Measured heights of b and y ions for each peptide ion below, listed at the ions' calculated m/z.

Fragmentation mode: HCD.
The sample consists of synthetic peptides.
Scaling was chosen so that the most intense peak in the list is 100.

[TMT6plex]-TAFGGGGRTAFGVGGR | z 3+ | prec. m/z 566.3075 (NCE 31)
175.119	52	y1
232.140	8	y2
289.162	22	y3
296.664	7	y6++
331.218	31	b1
332.182	14	y7++
388.230	14	y4
402.255	29	b2
445.252	67	y5
467.259	91	b8++
517.778	13	y11++
546.289	14	y12++
549.323	24	b3
553.301	17	b10++
574.800	20	y13++
592.320	67	y6
606.345	18	b4
626.835	31	b11++
648.334	41	y14++
655.346	79	b12++
663.366	77	b5
683.852	73	y15++
704.880	99	b13++
720.388	23	b6
733.391	64	b14++
761.902	100	b15++
764.405	90	y8
777.409	18	b7

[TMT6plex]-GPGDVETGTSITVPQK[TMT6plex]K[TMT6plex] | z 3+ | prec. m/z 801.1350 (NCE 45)
287.192	15	b1
367.270	1	y2++
376.276	16	y1
384.244	1	b2
431.300	1	y3++
441.266	4	b3
479.826	16	y4++
529.360	2	y5++
556.293	100	b4
655.361	30	b5
733.534	9	y2
784.404	32	b6
861.592	4	y3
885.452	7	b7
942.473	7	b8
958.645	27	y4
1043.521	3	b9
1057.713	2	y5
1130.553	5	b10
1158.761	1	y6
1344.684	1	b12

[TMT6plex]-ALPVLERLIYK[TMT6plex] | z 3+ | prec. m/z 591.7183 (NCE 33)
301.207	43	b1
326.715	5	y3++
376.276	39	y1
414.291	70	b2
461.308	71	y5++
504.824	74	b7++
539.339	83	y2
561.366	12	b8++
610.413	55	b4
617.908	10	b9++
652.423	50	y3
680.432	100	y9++
699.440	26	b10++
723.497	31	b5
736.974	52	y10++
765.507	43	y4
852.539	29	b6

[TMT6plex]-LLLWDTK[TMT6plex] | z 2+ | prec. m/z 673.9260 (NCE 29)
343.254	34	b1
376.276	28	y1
456.338	53	b2
477.323	100	y2
569.422	50	b3
592.350	32	y3
755.502	24	b4
778.430	56	y4
870.529	71	b5
891.514	40	y5
1004.598	40	y6

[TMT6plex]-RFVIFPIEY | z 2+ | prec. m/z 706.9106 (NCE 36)
182.081	13	y1
311.124	3	y2
373.250	14	b4++
386.271	5	b1
424.208	1	y3
446.784	56	b5++
495.310	100	b6++
521.261	8	y4
533.340	3	b2
551.852	29	b7++
616.374	31	b8++
632.408	12	b3
668.329	3	y5
745.492	28	b4
892.561	59	b5
989.613	5	b6
1102.698	10	b7
1231.740	4	b8

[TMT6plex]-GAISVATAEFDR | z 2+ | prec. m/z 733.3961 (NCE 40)
175.119	100	y1
290.146	6	y2
437.214	17	y3
471.313	14	b3
558.345	24	b4
637.294	4	y5
657.413	18	b5
728.450	13	b6
738.342	3	y6
809.379	4	y7
829.498	5	b7
1029.578	3	b9
1291.673	4	b11

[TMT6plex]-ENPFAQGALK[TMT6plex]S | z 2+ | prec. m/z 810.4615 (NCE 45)
359.213	100	b1
463.308	31	y2
473.256	92	b2
570.308	28	b3
576.392	17	y3
647.429	7	y4
704.450	17	y5
717.377	29	b4
788.414	13	b5
832.509	6	y6
903.546	6	y7
916.473	7	b6
973.494	9	b7
1044.531	3	b8
1050.615	2	y8
1147.667	3	y9

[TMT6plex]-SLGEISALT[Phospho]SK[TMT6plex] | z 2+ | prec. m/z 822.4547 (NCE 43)
317.202	70	b1
376.276	38	y1
430.286	26	b2
463.308	37	y2
487.308	32	b3
616.350	100	b4
729.434	27	b5
816.466	33	b6
887.504	14	b7
1000.588	6	b8

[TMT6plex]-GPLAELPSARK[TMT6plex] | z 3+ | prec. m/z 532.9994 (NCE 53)
287.192	82	b1
302.211	3	y3++
376.276	67	y1
384.244	25	b2
394.253	4	y5++
450.795	5	y6++
497.328	100	b3
568.366	78	b4
603.414	2	y3
690.446	2	y4
697.408	47	b5
787.499	8	y5
810.492	5	b6
900.583	4	y6
1029.625	2	y7
1100.662	2	y8

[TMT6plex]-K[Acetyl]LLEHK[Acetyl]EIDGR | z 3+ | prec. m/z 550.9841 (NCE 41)
175.119	9	y1
200.642	4	b1++
232.140	100	y2
347.167	8	y3
380.203	1	y6++
400.276	52	b1
446.776	8	b5++
448.733	7	y7++
460.251	12	y4
513.360	43	b2
531.829	6	b6++
589.294	23	y5
596.350	5	b7++
626.444	26	b3
710.406	1	b9++
755.486	29	b4
759.400	21	y6
892.545	5	b5
896.458	5	y7
1025.501	2	y8
1138.585	1	y9

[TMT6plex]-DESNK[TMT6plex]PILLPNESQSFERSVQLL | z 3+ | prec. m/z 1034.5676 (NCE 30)
132.102	1	y1
245.186	2	y2
345.197	7	b1
373.245	2	y3
474.240	3	b2
516.790	19	b5++
565.316	3	b6++
621.858	27	b7++
675.315	2	b4
678.400	65	b8++
715.446	3	y6
734.942	84	b9++
817.413	7	y14++
840.490	2	b11++
873.955	1	y15++
905.012	6	b12++
948.528	2	b13++
991.557	15	y8
1012.557	2	b14++
1032.573	3	b5
1035.565	100	y18++
1056.073	2	b15++
1078.589	3	y9
1194.128	1	b17++
1206.648	1	y10
1242.709	2	b7
1293.680	4	y11
1314.732	2	y21++
1355.793	3	b8
1422.722	2	y12
1429.258	1	b21++
1468.878	4	b9
1633.818	16	y14
1746.902	2	y15

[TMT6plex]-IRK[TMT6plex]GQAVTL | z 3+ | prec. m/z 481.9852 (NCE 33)
132.102	35	y1
233.150	81	y2
250.181	4	b2++
457.321	14	b4++
473.300	4	y7++
521.350	10	b5++
551.351	4	y8++
556.869	61	b6++
606.403	100	b7++
656.927	37	b8++

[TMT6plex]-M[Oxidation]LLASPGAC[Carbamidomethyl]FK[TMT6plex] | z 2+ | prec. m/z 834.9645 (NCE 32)
376.276	35	y1
377.206	23	b1
454.747	3	y6++
490.290	16	b2
523.344	10	y2
603.374	23	b3
674.411	23	b4
683.375	16	y3
754.412	3	y4
761.443	29	b5
811.433	10	y5
908.486	100	y6
995.518	55	y7
1066.555	45	y8
1179.639	19	y9
1292.723	19	y10

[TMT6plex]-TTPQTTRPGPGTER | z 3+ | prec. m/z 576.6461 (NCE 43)
175.119	80	y1
280.145	7	y5++
304.162	3	y2
331.218	19	b1
357.182	10	y7++
432.266	70	b2
435.233	3	y8++
462.231	3	y4
508.290	18	b7++
559.283	17	y5
585.327	9	b9++
616.305	17	y6
648.836	25	y12++
657.377	22	b4
662.365	16	b11++
712.888	5	b12++
713.358	100	y7
758.425	7	b5
777.410	17	b13++
859.472	5	b6